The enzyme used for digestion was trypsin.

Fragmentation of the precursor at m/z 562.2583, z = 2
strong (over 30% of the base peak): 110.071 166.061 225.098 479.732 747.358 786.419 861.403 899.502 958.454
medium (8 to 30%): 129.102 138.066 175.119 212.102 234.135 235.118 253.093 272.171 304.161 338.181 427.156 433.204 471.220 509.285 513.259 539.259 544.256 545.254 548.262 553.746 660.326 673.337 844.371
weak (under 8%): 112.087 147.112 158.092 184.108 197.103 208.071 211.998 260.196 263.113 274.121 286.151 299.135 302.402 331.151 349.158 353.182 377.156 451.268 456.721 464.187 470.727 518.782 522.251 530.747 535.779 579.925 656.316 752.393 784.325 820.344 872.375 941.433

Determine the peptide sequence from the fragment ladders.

At charge 2+, a precursor m/z of 562.2583 gives a neutral mass of 1122.502 Da.

y ladder (C-terminus first), start = water + proton (19.018):
y1 175.119: +156.101 = R
y2 304.161: +129.042 = E
y3 433.204: +129.043 = E
y5 660.326: +227.122 = a gap that may be A + R, or L/I + N, or Q + V (this step gives no order)
y6 747.358: +87.032 = S
y7 861.403: +114.045 = N
y8 958.454: +97.051 = P
Beyond the last y ion, up to the whole peptide (MH+): 165.06 = H with the terminal +27.99

b series, read from the N-terminus, starting from a proton (1.007):
b1 166.061: +165.054 = H with the terminal +27.99
b2 263.113: +97.052 = P
b3 377.156: +114.043 = N
b4 464.187: +87.031 = S

These singly charged ions give only part of the sequence: [Formyl]-HPNS{227.122}EER.

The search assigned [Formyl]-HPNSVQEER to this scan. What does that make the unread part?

227.122 Da is VQ, whose residues add up to 227.127.
Whole peptide: calculated 1122.505 Da, measured 1122.502.

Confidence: 85%
Peak annotations: 110.07 -> immonium H; 112.09 -> immonium R-NH3; 138.07 -> a(1); 158.09 -> y(1)-NH3; 166.06 -> b(1); 175.12 -> y(1); 184.11 -> int. PN-CO; 212.10 -> int. PN; 235.12 -> a(2); 263.11 -> b(2); 286.15 -> y(2)-H2O; 299.14 -> int. PNS; 304.16 -> y(2); 349.16 -> a(3); 377.16 -> b(3); 433.20 -> y(3); 464.19 -> b(4); 470.73 -> y(8)-H2O^2+; 471.22 -> y(8)-NH3^2+; 479.73 -> y(8)^2+; 553.75 -> precursor-NH3^2+; 660.33 -> y(5); 747.36 -> y(6); 844.37 -> y(7)-NH3; 861.40 -> y(7); 941.43 -> y(8)-NH3; 958.45 -> y(8)